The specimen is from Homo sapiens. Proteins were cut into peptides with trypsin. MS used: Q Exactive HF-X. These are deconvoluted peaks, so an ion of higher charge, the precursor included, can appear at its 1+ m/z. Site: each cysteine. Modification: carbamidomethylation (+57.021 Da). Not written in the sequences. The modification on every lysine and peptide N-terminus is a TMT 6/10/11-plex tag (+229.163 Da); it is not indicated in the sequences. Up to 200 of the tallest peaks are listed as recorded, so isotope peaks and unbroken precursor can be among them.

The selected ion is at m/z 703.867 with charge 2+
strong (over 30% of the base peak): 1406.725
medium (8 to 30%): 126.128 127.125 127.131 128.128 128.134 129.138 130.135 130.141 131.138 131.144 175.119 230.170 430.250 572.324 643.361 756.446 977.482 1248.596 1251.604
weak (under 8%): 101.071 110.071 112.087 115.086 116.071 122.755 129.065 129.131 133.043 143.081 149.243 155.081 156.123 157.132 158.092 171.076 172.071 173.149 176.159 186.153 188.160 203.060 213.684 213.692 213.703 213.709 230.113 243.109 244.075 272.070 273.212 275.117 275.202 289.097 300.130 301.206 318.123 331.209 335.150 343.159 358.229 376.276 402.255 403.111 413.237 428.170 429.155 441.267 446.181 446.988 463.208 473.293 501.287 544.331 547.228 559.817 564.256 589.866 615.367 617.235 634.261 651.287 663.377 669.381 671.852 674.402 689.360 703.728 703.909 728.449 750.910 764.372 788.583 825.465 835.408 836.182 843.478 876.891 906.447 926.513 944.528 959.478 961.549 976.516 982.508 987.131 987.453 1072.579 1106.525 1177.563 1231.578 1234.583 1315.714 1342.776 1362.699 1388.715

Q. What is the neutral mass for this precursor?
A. Neutral mass = 2 × (m/z − 1.00728) = 1405.719 Da.

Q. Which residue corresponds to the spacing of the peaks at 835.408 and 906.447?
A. Delta = 71.039; match: alanine (A) (residue mass 71.037).

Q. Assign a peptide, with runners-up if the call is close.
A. AEAAALSTQCR
How sure: very strong, 99%

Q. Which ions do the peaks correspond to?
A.
101.071 immonium Q
112.087 immonium R-NH3
126.128 reporter ion
127.125 reporter ion
127.131 reporter ion
128.128 reporter ion
128.134 reporter ion
129.131 reporter ion
129.138 reporter ion
130.135 reporter ion
130.141 reporter ion
131.138 reporter ion
131.144 reporter ion
133.043 immonium C(cam)
158.092 y1-NH3
175.119 y1
230.170 intact tag
273.212 a1
301.206 b1
318.123 y2-NH3
335.150 y2
343.159 int EAAA
402.255 a2
430.250 b2
446.181 y3-NH3
463.208 y3
473.293 a3
501.287 b3
544.331 a4
547.228 y4-NH3
564.256 y4
572.324 b4
615.367 a5
634.261 y5-NH3
643.361 b5
651.287 y5
728.449 a6
756.446 b6
764.372 y6
825.465 b7-H2O
835.408 y7
843.478 b7
906.447 y8
926.513 b8-H2O
944.528 b8
959.478 y9-H2O
977.482 y9
1072.579 b9
1106.525 y10
1406.725 precursor

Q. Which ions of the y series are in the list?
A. y1, y2, y3, y4, y5, y6, y7, y8, y9 and y10.

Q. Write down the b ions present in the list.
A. b1, b2, b3, b4, b5, b6, b7, b8 and b9.

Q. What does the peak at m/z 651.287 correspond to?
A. m/z 651.287 is labelled y5, which refers to the last 5 residues (STQCR), charge 1+.

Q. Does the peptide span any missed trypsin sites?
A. Missed sites: 0.